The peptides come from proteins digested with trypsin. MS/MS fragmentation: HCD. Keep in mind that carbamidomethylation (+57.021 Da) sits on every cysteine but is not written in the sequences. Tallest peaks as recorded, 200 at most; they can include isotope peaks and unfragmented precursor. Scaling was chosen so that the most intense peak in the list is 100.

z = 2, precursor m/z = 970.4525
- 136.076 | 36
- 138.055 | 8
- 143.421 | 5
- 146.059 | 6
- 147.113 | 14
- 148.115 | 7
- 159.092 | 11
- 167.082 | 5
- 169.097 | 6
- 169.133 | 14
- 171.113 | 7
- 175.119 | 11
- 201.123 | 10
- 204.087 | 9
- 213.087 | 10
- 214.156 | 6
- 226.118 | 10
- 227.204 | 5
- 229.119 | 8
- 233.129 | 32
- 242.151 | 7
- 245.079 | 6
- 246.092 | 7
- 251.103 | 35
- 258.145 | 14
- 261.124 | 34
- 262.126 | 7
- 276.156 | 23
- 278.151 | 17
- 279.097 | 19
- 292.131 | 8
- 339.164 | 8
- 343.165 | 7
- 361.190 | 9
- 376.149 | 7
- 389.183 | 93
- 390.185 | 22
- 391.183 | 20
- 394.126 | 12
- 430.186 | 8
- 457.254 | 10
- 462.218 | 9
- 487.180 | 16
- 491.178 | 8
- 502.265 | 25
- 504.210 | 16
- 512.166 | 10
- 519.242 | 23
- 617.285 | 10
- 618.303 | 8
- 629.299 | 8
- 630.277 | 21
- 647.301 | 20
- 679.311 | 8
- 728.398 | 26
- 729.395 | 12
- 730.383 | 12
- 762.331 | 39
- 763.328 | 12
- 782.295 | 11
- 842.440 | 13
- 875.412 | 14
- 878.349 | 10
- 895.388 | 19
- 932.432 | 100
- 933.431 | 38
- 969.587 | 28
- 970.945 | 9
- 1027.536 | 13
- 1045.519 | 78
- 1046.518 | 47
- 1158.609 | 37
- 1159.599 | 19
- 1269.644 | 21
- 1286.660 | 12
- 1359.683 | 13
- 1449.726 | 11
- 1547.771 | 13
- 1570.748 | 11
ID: DYDPYQILGLDQGADEK (almost certain, 99%)
PTMs: none
Formula: C85H126N20O32
Calculated mass: 1938.8847 Da
Mass error: +3.0 ppm
Explained intensity: 72%
Stretches of unproven order: D1-Y2
Explained peaks:
147.11,y1
276.16,y2
391.18,y3
462.22,y4
519.24,y5
647.30,y6
762.33,y7
875.41,y8
932.43,y9
1045.52,y10
1158.61,y11
1286.66,y12
1449.73,y13
279.10,b2
394.13,b3
491.18,b4
782.30,b6
895.39,b7
258.15,y2-H2O
630.28,y6-NH3
1269.64,y12-NH3
878.35,b7-NH3
251.10,a2
171.11,internal-LG
201.12,internal-LD-CO
213.09,internal-DP
214.16,internal-QI-CO
229.12,internal-LD
233.13,internal-PY-CO
242.15,internal-QI
245.08,internal-DE
261.12,internal-PY
292.13,internal-YQ
376.15,internal-YDP
389.18,internal-PYQ
502.27,internal-PYQI
504.21,internal-DPYQ
136.08,immonium Y
262.13,internal-PY iso1
390.19,internal-PYQ iso1
763.33,y7 iso1
933.43,y9 iso1
1046.52,y10 iso1